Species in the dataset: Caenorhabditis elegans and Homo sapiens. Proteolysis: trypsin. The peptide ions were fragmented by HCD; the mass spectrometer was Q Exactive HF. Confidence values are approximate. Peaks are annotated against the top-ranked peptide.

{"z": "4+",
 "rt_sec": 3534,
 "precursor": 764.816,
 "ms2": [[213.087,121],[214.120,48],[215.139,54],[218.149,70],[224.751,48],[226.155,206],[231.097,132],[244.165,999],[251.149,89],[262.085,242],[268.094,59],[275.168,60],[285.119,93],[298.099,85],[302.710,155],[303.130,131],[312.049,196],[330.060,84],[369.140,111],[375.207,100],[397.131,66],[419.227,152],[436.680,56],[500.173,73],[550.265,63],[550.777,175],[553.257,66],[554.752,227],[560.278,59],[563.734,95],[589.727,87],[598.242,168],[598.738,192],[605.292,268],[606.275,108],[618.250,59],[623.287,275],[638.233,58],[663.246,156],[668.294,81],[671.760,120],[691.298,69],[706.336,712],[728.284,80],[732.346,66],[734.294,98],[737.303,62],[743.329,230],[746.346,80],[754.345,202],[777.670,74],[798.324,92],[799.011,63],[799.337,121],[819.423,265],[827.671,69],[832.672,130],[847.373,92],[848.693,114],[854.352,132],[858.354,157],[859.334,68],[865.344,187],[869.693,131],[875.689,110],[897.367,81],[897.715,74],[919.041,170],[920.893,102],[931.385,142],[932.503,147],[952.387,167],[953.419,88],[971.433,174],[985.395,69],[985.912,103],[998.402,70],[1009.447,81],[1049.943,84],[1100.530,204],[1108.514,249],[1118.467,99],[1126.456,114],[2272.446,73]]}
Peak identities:
226.155 → y(2)-H2O
244.165 → y(2)
285.119 → b(3)-H2O
303.130 → b(3)
375.207 → y(3)
500.173 → internal HC[+57.0215]AM
554.752 → y(9) 2+
606.275 → y(5)
623.287 → y(10) 2+
743.329 → y(6)
754.345 → y(12) 2+
799.011 → y(19) 3+
832.672 → y(20) 3+
847.373 → y(14) 2+
858.354 → y(7)
875.689 → y(21) 3+
920.893 → y(15) 2+
952.387 → y(23) 3+
953.419 → y(8)-H2O
971.433 → y(8)
1108.514 → y(9)
Top hit: SNTEETC[+57.0215]HQEM[+15.9949]ADYVHHLDHC[+57.0215]AMPK
ID confidence: 0.99
Formula: C124H186N38O45S4 | Calculated mass: 3055.2317 Da | Share of listed intensity explained: 35% | Backbone bonds with an ion: 16 of 24 | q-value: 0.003 | Species: Caenorhabditis elegans | Neutral mass: 3055.235 Da | Order taken from the database: S1-N2, C7-E10, A12-D13, Y14-V15, C21-A22, P24-K25